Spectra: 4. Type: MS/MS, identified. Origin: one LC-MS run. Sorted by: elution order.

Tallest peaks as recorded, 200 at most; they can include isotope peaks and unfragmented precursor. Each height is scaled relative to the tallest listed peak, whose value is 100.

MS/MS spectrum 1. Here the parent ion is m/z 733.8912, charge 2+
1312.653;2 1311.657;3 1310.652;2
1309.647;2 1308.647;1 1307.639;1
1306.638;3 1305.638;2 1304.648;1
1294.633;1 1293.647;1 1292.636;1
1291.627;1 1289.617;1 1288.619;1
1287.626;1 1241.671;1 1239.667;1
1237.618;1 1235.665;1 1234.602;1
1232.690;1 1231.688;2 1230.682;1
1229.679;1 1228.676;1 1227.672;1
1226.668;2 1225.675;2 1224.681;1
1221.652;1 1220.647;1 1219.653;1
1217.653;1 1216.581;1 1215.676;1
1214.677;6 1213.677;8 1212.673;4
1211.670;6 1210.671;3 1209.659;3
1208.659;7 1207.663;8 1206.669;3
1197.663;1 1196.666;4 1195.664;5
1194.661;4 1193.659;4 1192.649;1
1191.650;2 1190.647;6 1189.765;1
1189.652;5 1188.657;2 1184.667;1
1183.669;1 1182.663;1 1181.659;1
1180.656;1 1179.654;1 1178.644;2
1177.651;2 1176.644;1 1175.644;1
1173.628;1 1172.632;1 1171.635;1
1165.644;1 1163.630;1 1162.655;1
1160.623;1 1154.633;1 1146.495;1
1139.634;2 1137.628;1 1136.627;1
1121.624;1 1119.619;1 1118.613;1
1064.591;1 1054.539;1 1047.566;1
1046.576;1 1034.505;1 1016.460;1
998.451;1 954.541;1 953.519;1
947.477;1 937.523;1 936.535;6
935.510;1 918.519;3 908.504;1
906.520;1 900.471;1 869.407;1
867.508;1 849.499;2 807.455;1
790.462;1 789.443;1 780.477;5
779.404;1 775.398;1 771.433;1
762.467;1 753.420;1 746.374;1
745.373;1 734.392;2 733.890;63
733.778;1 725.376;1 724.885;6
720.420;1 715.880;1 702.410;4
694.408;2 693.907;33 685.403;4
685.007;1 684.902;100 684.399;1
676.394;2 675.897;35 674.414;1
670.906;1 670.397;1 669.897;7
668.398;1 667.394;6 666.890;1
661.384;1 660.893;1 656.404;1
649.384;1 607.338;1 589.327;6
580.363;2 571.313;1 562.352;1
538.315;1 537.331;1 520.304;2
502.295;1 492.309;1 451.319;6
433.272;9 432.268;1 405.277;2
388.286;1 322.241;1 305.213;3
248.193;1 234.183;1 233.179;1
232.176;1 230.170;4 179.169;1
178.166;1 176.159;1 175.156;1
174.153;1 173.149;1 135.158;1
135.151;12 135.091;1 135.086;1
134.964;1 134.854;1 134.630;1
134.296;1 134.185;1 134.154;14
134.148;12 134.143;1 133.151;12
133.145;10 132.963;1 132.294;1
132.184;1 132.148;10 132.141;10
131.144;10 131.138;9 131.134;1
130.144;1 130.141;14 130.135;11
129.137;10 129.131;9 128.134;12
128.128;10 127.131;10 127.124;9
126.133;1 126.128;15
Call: [TMTpro]-QSS[Phospho]LSEK[TMTpro], 0.98
Mods: a TMTpro tag on the N-terminus, phosphorylation on S3 and a TMTpro tag on K7
Theoretical neutral mass: 1465.7675 Da
Explained intensity: 64%
Source protein: Kinesin-like protein KIF21A (KIF21A, Q7Z4S6)
Location: 1227-1233
Measured neutral mass: 1465.768 Da
Stretches of unproven order: none
Peak labels: 126.128 = reporter ion, 126.133 = reporter ion, 127.124 = reporter ion, 127.131 = reporter ion, 128.128 = reporter ion, 128.134 = reporter ion, 129.131 = reporter ion, 129.137 = reporter ion, 130.135 = reporter ion, 130.141 = reporter ion, 130.144 = reporter ion, 131.134 = reporter ion, 131.138 = reporter ion, 131.144 = reporter ion, 132.141 = reporter ion, 132.148 = reporter ion, 133.145 = reporter ion, 133.151 = reporter ion, 134.143 = reporter ion, 134.148 = reporter ion, 134.154 = reporter ion, 135.151 = reporter ion, 135.158 = reporter ion, 305.213 = cleaved tag, 405.277 = a1, 433.272 = b1, 451.319 = y1, 492.309 = a2, 502.295 = b2-H2O, 520.304 = b2, 562.352 = y2-H2O, 580.363 = y2, 589.327 = b3-H3PO4, 649.384 = y3-H2O, 667.394 = y3, 668.398 = y3 isotope, 684.902 = parent-H3PO4++, 685.403 = parent-H3PO4++ isotope, 702.410 = b4-H3PO4, 724.885 = parent-H2O++, 725.376 = parent-NH3++, 733.890 = parent++, 734.392 = parent++ isotope, 762.467 = y4-H2O, 780.477 = y4, 789.443 = b5-H3PO4, 849.499 = y5-H3PO4, 869.407 = b5-H2O, 936.535 = y6-H3PO4, 947.477 = y5, 998.451 = b6-H2O, 1016.460 = b6, 1034.505 = y6

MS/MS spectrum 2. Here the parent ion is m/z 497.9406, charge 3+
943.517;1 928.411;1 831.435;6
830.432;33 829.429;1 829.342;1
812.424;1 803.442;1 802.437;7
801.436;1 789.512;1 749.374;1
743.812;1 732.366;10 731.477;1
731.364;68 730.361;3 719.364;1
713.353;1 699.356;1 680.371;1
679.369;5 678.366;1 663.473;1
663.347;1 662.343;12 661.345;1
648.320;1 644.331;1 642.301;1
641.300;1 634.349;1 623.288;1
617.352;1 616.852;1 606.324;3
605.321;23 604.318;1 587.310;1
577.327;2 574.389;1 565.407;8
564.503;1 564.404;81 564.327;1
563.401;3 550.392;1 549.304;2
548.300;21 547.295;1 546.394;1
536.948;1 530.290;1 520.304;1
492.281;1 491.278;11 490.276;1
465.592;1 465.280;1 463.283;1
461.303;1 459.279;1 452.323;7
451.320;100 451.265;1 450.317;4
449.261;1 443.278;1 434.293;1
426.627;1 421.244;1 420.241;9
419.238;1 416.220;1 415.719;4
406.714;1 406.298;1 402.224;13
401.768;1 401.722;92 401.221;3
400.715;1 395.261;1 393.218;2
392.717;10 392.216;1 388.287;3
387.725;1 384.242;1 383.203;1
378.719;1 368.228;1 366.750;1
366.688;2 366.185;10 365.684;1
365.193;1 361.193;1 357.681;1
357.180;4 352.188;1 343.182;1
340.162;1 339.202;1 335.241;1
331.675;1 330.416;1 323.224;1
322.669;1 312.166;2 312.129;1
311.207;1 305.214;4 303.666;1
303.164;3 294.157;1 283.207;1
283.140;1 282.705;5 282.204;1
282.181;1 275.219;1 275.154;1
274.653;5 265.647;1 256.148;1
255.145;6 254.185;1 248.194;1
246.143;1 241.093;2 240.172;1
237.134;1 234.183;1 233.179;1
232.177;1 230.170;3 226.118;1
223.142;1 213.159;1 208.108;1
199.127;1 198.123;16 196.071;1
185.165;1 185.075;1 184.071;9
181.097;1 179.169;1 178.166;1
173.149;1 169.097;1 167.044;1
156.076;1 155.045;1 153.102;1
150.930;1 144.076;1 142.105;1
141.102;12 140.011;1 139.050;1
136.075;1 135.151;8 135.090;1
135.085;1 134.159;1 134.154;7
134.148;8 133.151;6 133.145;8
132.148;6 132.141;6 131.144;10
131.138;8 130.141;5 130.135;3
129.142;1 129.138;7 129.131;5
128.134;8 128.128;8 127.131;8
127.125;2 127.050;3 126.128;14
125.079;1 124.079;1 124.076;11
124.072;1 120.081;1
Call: [TMTpro]-DAGGGS[Phospho]VLK[TMTpro], 0.99
Mods: a TMTpro tag on the N-terminus, phosphorylation on S6 and a TMTpro tag on K9
Theoretical neutral mass: 1490.7991 Da
Explained intensity: 66%
Source protein: Histamine H1 receptor (HRH1, P35367)
Location: 266-274
Measured neutral mass: 1490.800 Da
Stretches of unproven order: none
Peak labels: 126.128 = reporter ion, 127.125 = reporter ion, 127.131 = reporter ion, 128.128 = reporter ion, 128.134 = reporter ion, 129.131 = reporter ion, 129.138 = reporter ion, 129.142 = reporter ion, 130.135 = reporter ion, 130.141 = reporter ion, 131.138 = reporter ion, 131.144 = reporter ion, 132.141 = reporter ion, 132.148 = reporter ion, 133.145 = reporter ion, 133.151 = reporter ion, 134.148 = reporter ion, 134.154 = reporter ion, 134.159 = reporter ion, 135.151 = reporter ion, 185.165 = int VL-CO, 213.159 = int VL, 282.705 = y2++, 283.207 = y2++ isotope, 305.214 = cleaved tag, 366.750 = y4-H3PO4++, 395.261 = y5-H3PO4++, 420.241 = b1, 421.244 = b1 isotope, 434.293 = y1-NH3, 451.320 = y1, 452.323 = y1 isotope, 463.283 = a2, 465.280 = parent-H3PO4+++, 491.278 = b2, 492.281 = b2 isotope, 520.304 = a3, 530.290 = b3-H2O, 546.394 = y2-H2O, 548.300 = b3, 549.304 = b3 isotope, 564.404 = y2, 565.407 = y2 isotope, 577.327 = a4, 587.310 = b4-H2O, 605.321 = b4, 606.324 = b4 isotope, 634.349 = a5, 644.331 = b5-H2O, 662.343 = b5, 663.347 = b5 isotope, 663.473 = y3, 731.364 = b6-H3PO4, 732.366 = b6-H3PO4 isotope, 789.512 = y5-H3PO4, 829.342 = b6, 830.432 = b7-H3PO4, 831.435 = b7-H3PO4 isotope, 928.411 = b7, 943.517 = b8-H3PO4

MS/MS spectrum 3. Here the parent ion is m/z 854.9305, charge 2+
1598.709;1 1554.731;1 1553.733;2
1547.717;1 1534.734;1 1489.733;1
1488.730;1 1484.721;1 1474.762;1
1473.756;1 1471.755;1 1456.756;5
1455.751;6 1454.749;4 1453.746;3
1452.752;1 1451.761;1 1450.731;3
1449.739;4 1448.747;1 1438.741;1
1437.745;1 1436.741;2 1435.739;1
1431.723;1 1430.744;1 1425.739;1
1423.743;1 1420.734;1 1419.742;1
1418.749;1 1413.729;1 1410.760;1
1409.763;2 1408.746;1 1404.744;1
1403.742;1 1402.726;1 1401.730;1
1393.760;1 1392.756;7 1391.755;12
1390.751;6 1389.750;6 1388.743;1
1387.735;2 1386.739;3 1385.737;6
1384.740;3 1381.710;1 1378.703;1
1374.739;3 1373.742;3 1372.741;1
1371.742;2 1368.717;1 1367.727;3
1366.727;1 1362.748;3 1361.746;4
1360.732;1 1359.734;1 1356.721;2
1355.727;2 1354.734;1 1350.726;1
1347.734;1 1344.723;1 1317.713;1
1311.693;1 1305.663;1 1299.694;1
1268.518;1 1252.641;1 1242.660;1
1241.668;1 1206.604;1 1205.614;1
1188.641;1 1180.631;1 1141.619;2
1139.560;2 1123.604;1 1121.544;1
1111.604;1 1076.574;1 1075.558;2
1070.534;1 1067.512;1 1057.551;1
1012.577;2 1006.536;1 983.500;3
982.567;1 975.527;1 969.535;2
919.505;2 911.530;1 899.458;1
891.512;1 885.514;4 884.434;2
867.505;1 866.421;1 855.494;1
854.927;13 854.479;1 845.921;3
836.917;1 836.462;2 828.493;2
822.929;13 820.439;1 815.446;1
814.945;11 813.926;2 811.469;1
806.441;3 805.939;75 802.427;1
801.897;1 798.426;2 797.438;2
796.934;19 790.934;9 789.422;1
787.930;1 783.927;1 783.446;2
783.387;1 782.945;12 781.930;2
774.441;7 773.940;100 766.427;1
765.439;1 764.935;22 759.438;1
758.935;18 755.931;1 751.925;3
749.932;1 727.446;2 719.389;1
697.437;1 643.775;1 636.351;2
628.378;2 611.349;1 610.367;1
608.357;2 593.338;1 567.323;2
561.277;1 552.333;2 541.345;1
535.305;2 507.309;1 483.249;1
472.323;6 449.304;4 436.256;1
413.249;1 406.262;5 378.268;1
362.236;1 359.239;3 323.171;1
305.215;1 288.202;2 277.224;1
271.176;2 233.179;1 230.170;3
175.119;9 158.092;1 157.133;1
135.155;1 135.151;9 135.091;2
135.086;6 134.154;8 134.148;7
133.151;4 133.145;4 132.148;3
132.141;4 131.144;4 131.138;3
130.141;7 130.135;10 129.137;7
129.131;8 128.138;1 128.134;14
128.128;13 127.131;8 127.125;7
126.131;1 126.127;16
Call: [TMTpro]-TETM[Oxidation]TVSS[Phospho]LAIR, 0.85 / [TMTpro]-TETM[Oxidation]TVS[Phospho]SLAIR, 0.10
These differ only in where the modification sits.
Mods: a TMTpro tag on the N-terminus, oxidation on M4 and phosphorylation on S8
Theoretical neutral mass: 1707.8439 Da
Explained intensity: 43%
Source protein: Band 4.1-like protein 1 (EPB41L1, Q9H4G0)
Location: 697-708
Measured neutral mass: 1707.846 Da
Stretches of unproven order: none
Peak labels for the leading candidate: 126.127 = reporter ion, 126.131 = reporter ion, 127.125 = reporter ion, 127.131 = reporter ion, 128.128 = reporter ion, 128.134 = reporter ion, 128.138 = reporter ion, 129.131 = reporter ion, 129.137 = reporter ion, 130.135 = reporter ion, 130.141 = reporter ion, 131.138 = reporter ion, 131.144 = reporter ion, 132.141 = reporter ion, 132.148 = reporter ion, 133.145 = reporter ion, 133.151 = reporter ion, 134.148 = reporter ion, 134.154 = reporter ion, 135.151 = reporter ion, 135.155 = reporter ion, 158.092 = y1-NH3, 175.119 = y1, 271.176 = y2-NH3, 288.202 = y2, 305.215 = cleaved tag, 359.239 = y3, 378.268 = a1, 406.262 = b1, 472.323 = y4, 507.309 = a2, 535.305 = b2, 541.345 = y5-H3PO4, 608.357 = a3, 628.378 = y6-H3PO4, 636.351 = b3, 719.389 = b4-CH4SO, 727.446 = y7-H3PO4, 783.387 = b4, 805.939 = parent-H3PO4++, 806.441 = parent-H3PO4++ isotope, 820.439 = b5-CH4SO, 822.929 = parent-CH4SO++, 828.493 = y8-H3PO4, 845.921 = parent-H2O++, 854.927 = parent++, 866.421 = b5-H2O, 884.434 = b5, 919.505 = b6-CH4SO, 975.527 = y9-H3PO4, 983.500 = b6, 1006.536 = b7-CH4SO, 1070.534 = b7, 1139.560 = b8-H3PO4, 1205.614 = y11-H3PO4, 1252.641 = b9-H3PO4, 1534.734 = b11

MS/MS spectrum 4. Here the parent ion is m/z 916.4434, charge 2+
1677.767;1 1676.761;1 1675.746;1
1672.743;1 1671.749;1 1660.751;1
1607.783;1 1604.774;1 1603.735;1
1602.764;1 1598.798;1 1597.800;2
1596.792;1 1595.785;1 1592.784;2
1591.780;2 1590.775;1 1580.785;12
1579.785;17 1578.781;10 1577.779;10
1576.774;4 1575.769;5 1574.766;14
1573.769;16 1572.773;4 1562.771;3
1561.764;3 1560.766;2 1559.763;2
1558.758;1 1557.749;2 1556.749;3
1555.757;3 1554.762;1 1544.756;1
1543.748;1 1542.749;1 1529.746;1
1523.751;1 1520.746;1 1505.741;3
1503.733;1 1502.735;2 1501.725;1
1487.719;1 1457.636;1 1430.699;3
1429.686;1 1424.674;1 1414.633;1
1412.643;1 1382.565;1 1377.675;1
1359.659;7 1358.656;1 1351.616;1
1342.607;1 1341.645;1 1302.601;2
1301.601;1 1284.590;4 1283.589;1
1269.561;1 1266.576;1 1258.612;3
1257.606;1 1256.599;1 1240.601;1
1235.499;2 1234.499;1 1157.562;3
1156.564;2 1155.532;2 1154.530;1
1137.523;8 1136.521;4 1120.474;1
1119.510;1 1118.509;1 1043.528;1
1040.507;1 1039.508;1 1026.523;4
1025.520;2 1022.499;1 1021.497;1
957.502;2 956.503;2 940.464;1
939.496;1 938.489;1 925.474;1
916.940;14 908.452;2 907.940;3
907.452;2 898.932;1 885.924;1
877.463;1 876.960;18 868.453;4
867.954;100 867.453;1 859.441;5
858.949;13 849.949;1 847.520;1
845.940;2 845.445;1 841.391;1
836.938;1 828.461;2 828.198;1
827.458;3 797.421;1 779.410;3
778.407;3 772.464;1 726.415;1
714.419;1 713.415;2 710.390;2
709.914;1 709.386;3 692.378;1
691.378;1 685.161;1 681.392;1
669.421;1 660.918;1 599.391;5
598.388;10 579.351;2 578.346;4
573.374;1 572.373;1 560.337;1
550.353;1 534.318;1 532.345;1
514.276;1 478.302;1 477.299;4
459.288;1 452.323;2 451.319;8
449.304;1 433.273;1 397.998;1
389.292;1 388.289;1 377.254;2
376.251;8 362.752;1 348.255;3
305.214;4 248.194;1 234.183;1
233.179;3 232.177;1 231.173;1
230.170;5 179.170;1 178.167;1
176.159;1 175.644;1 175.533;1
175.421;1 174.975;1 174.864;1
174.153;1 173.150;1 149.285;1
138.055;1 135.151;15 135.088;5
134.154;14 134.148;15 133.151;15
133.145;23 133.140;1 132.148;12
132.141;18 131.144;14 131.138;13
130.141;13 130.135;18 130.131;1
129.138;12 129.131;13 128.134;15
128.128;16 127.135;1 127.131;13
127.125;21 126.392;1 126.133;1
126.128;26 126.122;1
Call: [TMTpro]-ATTMS[Phospho]ENDFK[TMTpro], 0.99
Mods: a TMTpro tag on the N-terminus, phosphorylation on S5 and a TMTpro tag on K10
Theoretical neutral mass: 1830.8720 Da
Explained intensity: 49%
Source protein: Junctional adhesion molecule B (JAM2, P57087)
Location: 282-291
Measured neutral mass: 1830.872 Da
Stretches of unproven order: none
Peak labels: 126.122 = reporter ion, 126.128 = reporter ion, 126.133 = reporter ion, 127.125 = reporter ion, 127.131 = reporter ion, 127.135 = reporter ion, 128.128 = reporter ion, 128.134 = reporter ion, 129.131 = reporter ion, 129.138 = reporter ion, 130.131 = reporter ion, 130.135 = reporter ion, 130.141 = reporter ion, 131.138 = reporter ion, 131.144 = reporter ion, 132.141 = reporter ion, 132.148 = reporter ion, 133.140 = reporter ion, 133.145 = reporter ion, 133.151 = reporter ion, 134.148 = reporter ion, 134.154 = reporter ion, 135.151 = reporter ion, 305.214 = cleaved tag, 348.255 = a1, 376.251 = b1, 377.254 = b1 isotope, 449.304 = a2, 451.319 = y1, 452.323 = y1 isotope, 459.288 = b2-H2O, 477.299 = b2, 478.302 = b2 isotope, 550.353 = a3, 560.337 = b3-H2O, 578.346 = b3, 579.351 = b3 isotope, 598.388 = y2, 599.391 = y2 isotope, 681.392 = a4, 691.378 = b4-H2O, 709.386 = b4, 710.390 = b4 isotope, 713.415 = y3, 714.419 = y3 isotope, 778.407 = b5-H3PO4, 779.410 = b5-H3PO4 isotope, 827.458 = y4, 828.461 = y4 isotope, 867.453 = parent-H3PO4++, 938.489 = y5-H2O, 956.503 = y5, 1021.497 = b7-H3PO4, 1022.499 = b7-H3PO4 isotope, 1025.520 = y6-H3PO4, 1136.521 = b8-H3PO4, 1156.564 = y7-H3PO4, 1157.562 = y7-H3PO4 isotope, 1234.499 = b8, 1283.589 = b9-H3PO4, 1358.656 = y9-H3PO4

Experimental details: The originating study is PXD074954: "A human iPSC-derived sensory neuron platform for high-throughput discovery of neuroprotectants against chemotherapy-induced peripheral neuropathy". organism=Homo sapiens. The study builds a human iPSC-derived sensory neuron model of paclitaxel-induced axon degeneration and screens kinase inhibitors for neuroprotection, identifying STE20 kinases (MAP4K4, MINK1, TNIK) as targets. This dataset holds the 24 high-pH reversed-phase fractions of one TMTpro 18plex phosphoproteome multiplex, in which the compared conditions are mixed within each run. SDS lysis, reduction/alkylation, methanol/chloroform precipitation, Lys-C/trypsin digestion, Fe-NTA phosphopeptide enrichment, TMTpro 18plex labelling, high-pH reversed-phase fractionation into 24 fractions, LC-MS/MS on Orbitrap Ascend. Conditions of this sample: run type: fraction series; extract: Fe-NTA phosphopeptide enrichment; fraction: 16. Peptides were generated by digestion with trypsin. MS2 spectra: HCD, acquired on Orbitrap Ascend.